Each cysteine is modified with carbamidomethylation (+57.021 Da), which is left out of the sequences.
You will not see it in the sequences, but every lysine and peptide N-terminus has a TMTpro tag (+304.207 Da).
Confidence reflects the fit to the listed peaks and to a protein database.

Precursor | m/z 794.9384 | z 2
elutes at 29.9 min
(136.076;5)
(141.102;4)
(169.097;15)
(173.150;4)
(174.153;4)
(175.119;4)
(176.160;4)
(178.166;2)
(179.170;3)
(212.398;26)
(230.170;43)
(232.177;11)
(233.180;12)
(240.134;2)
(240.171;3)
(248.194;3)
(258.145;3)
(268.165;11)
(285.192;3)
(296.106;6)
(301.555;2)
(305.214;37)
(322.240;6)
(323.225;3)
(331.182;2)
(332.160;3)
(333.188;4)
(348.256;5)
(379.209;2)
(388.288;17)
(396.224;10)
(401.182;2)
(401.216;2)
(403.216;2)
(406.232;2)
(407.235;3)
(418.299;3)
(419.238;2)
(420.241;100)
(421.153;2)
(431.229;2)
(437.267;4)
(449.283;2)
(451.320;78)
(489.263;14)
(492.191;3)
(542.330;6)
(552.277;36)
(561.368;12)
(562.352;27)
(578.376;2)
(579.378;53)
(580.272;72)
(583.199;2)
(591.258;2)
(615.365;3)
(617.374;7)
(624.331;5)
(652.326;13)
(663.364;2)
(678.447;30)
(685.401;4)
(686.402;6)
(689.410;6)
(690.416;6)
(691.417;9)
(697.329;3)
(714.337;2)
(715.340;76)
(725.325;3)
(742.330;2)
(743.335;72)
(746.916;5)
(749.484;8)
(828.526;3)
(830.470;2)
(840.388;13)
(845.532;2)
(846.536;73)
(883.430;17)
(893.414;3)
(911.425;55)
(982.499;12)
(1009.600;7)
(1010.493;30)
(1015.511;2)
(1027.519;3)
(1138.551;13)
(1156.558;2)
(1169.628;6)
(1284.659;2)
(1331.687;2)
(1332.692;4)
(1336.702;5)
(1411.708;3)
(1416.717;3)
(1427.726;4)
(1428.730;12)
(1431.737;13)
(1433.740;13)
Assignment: DCYPAVQK (confident)
Modified residues: only the fixed ones
Molecular formula: C58[13C]14H115N13[15N]4O20S
Calculated monoisotopic mass: 1587.8576 Da
Explained intensity: 71%
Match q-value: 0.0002
Observed mass: 1587.862 Da
Order taken from the database: none
Peak labels: 136.076 immonium Y; 141.102 internal PA-28; 169.097 internal PA; 268.165 internal PAV; 305.214 whole tag; 332.160 internal YPA; 396.224 internal PAVQ; 420.241 b1; 421.153 internal CYP; 431.229 internal YPAV; 451.320 y1; 492.191 internal CYPA; 552.277 a2; 561.368 y2-18; 562.352 y2-17; 579.378 y2; 580.272 b2; 678.447 y3; 715.340 a3; 725.325 b3-18; 743.335 b3; 749.484 y4; 840.388 b4; 846.536 y5; 883.430 a5; 893.414 b5-18; 911.425 b5; 982.499 a6; 1009.600 y6; 1010.493 b6; 1138.551 b7; 1169.628 y7

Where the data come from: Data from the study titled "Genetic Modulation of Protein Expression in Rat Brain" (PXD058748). Species sampled: Rattus norvegicus. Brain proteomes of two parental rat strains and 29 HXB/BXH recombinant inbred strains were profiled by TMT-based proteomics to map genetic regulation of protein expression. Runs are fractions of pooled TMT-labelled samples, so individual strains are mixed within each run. Recorded for this sample: material: whole brain. The digesting enzyme was trypsin. For these measurements the instrument was Orbitrap Fusion and fragmentation was done by HCD.